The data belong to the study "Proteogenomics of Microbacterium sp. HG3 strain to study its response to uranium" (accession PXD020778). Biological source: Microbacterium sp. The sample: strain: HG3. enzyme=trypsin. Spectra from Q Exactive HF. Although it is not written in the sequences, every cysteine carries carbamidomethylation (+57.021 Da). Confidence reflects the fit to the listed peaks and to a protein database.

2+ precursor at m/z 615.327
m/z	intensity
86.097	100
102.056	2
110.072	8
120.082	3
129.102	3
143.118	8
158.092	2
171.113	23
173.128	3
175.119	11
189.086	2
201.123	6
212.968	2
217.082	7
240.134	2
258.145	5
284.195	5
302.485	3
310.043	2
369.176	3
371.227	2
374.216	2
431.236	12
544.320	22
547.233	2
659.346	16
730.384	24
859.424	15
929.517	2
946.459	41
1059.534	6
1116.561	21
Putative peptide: IGLSEADLGAQR - very high, 99%
Formula: C51H88N16O19; Cleavages seen: 10 of 11; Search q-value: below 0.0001; Observed mass: 1228.639 Da
Interpreted peaks: L/I immonium at 86.097, y(9) at 946.459, y(7) at 730.384, b(2) at 171.113, y(5) at 544.320, y(11) at 1116.561, y(6) at 659.346, y(8) at 859.424, y(4) at 431.236, y(1) at 175.119, a(2) at 143.118, internal SE at 217.082, y(10) at 1059.534, internal LS at 201.123, b(3) at 284.195, internal GLS at 258.145, internal LS-CO at 173.128, y(3) at 374.216, E immonium at 102.056, y(1)-NH3 at 158.092, b(4) at 371.227, internal SE-CO at 189.086, internal GLS-H2O at 240.134